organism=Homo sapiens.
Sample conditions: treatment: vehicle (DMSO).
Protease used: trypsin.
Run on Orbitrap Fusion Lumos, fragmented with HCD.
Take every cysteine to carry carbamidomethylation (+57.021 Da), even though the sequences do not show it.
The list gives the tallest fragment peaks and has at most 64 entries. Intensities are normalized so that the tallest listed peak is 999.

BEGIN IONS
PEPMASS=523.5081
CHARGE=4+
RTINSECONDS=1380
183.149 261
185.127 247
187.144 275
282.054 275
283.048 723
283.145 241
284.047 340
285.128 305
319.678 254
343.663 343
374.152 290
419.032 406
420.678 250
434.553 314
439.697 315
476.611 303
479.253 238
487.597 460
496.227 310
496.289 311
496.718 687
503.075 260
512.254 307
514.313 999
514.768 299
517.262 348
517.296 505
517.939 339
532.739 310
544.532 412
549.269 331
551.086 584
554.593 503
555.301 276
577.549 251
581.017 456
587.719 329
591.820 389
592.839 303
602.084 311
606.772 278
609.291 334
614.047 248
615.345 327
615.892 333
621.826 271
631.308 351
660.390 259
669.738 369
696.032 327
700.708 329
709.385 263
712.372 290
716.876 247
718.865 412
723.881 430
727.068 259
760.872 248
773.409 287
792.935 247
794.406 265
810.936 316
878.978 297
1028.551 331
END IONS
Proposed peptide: no reliable match
Observed mass: 2090.003 Da